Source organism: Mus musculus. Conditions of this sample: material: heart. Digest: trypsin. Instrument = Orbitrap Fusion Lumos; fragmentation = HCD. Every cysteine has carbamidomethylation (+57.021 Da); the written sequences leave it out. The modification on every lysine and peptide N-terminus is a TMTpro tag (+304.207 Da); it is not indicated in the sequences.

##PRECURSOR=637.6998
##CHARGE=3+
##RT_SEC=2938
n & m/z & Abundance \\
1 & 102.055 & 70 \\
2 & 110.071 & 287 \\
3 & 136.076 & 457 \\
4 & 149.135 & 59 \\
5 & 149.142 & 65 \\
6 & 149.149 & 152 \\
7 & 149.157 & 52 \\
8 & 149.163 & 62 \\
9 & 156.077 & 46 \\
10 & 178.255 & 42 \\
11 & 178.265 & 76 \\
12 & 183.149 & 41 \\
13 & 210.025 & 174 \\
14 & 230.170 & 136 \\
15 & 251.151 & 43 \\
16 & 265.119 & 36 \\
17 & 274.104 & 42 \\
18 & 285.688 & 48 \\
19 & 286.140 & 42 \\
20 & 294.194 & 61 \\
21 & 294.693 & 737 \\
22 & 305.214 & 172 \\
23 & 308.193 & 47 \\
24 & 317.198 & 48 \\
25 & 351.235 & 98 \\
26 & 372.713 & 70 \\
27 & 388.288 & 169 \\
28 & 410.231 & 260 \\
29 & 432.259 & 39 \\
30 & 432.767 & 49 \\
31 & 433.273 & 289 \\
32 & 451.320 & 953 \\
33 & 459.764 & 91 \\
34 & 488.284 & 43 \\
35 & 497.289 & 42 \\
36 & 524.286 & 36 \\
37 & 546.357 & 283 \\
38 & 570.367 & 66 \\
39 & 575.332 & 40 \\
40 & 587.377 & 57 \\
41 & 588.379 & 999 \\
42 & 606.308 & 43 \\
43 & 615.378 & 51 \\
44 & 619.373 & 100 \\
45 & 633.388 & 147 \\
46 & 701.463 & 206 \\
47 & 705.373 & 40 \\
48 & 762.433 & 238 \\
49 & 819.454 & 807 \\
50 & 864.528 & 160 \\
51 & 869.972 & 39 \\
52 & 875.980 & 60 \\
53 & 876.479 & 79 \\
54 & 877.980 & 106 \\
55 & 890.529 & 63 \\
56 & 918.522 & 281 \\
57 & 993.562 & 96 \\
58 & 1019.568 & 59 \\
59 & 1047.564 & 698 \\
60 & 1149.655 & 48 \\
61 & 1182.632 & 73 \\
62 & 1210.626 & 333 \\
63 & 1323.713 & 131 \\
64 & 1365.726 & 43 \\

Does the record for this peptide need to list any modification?
The answer is no.

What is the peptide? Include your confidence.
QISEGVEYIHK
Estimated confidence: 99%

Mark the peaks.
588.379: y2
451.320: y1
819.454: b5
294.693: y2++
1047.564: b7
136.076: immonium Y
1210.626: b8
433.273: b1
110.071: immonium H
546.357: b2
918.522: b6
762.433: b4
701.463: y3
305.214: cleaved tag
864.528: y4
633.388: b3
1323.713: b9
351.235: y3++
993.562: y5
1182.632: a8
102.055: immonium E
570.367: y2-H2O
890.529: a6
1019.568: a7
615.378: b3-H2O
432.767: y4++
1149.655: y7
1365.726: y9
488.284: y5-H2O++
251.151: internal-IH
274.104: internal-SEG
497.289: y5++
286.140: internal-EGV
575.332: y7++

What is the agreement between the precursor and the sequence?
The calculated value is m/z 637.6992, and the resulting error is +0.9 ppm.

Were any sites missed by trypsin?
Count: 0.

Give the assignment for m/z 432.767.
The peak at m/z 432.767 belongs to y4++, i.e. the last 4 residues (YIHK), charge 2+.